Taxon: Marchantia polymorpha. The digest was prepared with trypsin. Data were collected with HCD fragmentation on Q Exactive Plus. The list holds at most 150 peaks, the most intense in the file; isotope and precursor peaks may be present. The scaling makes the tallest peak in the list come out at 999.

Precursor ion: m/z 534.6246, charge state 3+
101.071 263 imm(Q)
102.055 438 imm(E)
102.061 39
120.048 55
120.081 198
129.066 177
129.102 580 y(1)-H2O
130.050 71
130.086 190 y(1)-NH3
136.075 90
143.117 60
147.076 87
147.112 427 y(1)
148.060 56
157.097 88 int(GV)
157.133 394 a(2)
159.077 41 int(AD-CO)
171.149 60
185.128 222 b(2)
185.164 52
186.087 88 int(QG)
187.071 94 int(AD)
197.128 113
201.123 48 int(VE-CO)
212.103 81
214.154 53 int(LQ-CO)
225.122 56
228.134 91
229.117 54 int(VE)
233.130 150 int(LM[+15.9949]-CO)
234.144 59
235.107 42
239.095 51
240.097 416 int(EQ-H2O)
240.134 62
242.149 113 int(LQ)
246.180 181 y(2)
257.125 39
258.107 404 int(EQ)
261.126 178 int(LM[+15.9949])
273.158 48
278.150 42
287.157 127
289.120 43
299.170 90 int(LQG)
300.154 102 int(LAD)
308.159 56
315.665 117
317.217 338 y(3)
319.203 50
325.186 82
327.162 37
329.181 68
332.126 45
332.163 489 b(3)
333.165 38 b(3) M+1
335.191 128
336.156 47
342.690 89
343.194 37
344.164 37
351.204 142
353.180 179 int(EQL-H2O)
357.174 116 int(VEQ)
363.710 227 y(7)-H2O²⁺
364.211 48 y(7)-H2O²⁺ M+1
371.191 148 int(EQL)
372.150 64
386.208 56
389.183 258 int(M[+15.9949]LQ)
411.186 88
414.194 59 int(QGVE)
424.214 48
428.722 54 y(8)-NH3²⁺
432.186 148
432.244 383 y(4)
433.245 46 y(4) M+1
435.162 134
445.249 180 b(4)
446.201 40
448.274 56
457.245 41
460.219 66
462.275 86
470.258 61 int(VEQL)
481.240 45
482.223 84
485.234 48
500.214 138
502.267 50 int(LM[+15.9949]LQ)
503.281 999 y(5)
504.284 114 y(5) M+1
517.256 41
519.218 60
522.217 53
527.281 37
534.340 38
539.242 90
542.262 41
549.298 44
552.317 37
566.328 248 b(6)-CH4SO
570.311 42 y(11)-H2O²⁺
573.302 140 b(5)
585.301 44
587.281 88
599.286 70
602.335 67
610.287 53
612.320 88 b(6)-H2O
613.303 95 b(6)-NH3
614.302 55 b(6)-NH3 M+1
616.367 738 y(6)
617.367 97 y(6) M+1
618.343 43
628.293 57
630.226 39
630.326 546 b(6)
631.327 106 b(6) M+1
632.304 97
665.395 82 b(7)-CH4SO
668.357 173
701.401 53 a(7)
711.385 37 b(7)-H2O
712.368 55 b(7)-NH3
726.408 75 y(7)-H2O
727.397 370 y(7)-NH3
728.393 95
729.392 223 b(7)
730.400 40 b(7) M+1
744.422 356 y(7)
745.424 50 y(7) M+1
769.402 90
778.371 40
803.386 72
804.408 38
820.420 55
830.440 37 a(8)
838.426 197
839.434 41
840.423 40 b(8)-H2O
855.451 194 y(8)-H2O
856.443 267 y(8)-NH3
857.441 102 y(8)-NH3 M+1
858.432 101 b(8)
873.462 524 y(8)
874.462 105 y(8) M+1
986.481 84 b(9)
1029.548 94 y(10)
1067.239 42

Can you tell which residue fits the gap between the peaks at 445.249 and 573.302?
A gap of 128.053 fits glutamine (Q), residue mass 128.059.

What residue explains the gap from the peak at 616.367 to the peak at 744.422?
The residue mass of glutamine (Q) is 128.059, which matches the gap of 128.055.

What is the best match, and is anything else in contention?
ALM[+15.9949]LQGVEQLADAVK
Conf.: 99%